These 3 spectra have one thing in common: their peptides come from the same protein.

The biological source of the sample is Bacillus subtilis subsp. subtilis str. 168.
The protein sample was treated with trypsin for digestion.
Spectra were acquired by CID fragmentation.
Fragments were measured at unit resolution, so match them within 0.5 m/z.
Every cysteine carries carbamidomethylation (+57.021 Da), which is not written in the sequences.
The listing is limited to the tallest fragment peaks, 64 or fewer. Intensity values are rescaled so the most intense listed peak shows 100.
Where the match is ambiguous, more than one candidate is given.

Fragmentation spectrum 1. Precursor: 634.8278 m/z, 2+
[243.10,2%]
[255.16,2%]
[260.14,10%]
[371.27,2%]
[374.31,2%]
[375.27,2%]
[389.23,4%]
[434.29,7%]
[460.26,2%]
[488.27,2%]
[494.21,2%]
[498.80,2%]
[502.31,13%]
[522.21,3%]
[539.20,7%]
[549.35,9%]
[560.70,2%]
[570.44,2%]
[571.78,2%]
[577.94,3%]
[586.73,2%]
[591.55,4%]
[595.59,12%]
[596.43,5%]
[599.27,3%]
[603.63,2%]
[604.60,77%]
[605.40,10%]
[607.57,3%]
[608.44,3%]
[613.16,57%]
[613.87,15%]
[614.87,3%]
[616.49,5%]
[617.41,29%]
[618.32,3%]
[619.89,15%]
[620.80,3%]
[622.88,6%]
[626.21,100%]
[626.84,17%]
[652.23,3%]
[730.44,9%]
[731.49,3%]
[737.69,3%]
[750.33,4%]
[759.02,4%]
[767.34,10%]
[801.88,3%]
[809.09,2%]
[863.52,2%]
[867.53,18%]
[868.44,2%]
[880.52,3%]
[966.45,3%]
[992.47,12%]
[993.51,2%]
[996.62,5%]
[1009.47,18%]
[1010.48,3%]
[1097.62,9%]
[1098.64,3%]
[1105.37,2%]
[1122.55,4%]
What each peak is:
255.16  b2-H2O
260.14  y2
371.27  y3-H2O
374.31  a3
389.23  y3
434.29  y7 2+
498.80  y8 2+
502.31  y4
522.21  b4-NH3
539.20  b4
549.35  y9 2+
599.27  y5-H2O
617.41  y5
618.32  y5 M+1
626.21  parent-H2O 2+
652.23  b5
730.44  y6
731.49  y6 M+1
750.33  b6-NH3
767.34  b6
867.53  y7
868.44  y7 M+1
880.52  b7
992.47  b8-NH3
993.51  b8-NH3 M+1
996.62  y8
1009.47  b8
1010.48  b8 M+1
1097.62  y9
1098.64  y9 M+1
1122.55  b9
Leading candidate: [Carbamyl]-QTEHLDLELK [0.85] or none of these [0.15]

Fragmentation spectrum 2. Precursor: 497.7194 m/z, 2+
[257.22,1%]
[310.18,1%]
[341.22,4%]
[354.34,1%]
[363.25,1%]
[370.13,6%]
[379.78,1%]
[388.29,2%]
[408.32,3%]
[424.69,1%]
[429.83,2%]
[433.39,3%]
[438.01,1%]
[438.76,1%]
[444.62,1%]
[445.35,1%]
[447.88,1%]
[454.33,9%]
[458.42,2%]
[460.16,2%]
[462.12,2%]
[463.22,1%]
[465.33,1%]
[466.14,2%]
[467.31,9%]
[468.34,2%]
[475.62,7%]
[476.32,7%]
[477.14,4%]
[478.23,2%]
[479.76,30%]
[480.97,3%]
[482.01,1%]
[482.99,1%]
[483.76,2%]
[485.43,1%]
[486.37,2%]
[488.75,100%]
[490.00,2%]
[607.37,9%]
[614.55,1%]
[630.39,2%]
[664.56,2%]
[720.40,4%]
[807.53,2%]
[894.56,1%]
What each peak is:
370.13  b4-H2O
388.29  b4
488.75  parent-H2O 2+
607.37  y5
720.40  y6
Leading candidate: [Carbamyl]-GSSLEDSEK [0.85] or none of these [0.15]

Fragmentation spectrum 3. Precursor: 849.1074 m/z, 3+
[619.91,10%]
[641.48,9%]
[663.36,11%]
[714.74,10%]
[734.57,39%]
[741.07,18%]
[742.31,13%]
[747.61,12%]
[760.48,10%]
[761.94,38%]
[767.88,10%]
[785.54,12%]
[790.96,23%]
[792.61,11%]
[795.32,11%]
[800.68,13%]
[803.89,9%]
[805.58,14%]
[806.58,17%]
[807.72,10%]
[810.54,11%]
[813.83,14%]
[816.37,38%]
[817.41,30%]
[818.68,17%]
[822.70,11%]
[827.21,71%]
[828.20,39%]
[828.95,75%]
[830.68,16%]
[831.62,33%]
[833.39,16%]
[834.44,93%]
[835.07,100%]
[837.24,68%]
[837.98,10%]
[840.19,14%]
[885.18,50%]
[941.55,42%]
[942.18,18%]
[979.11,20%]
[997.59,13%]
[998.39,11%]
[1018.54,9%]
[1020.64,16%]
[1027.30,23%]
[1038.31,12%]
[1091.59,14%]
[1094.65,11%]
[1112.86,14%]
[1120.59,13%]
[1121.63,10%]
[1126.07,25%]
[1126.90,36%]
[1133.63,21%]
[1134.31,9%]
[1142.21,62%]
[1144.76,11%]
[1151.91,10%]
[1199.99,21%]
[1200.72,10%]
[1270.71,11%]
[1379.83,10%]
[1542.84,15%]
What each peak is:
641.48  y11 2+
734.57  y13 2+
741.07  b13-H2O 2+
760.48  b6-NH3
761.94  y20 3+
790.96  y14 2+
800.68  b21 3+
805.58  y7 or b14-H2O 2+
816.37  y21 3+
834.44  y15 2+
885.18  y16 2+
941.55  y17 2+
979.11  b17 2+
1027.30  y18 2+
1091.59  y19 2+
1142.21  y20 2+
1144.76  y10
1199.99  b21 2+
Leading candidate: VYTEK[Carbamyl]LTSISVHPELSEEVDVK [0.85] or none of these [0.15]

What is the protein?
Phosphoglucomutase (pgcA, P18159).

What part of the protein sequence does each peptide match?
QTEHLDLELK (12-21), VYTEKLTSISVHPELSEEVDVK (210-231), GSSLEDSEK (551-559).

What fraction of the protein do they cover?
7% of the protein: 41 of 581 residues.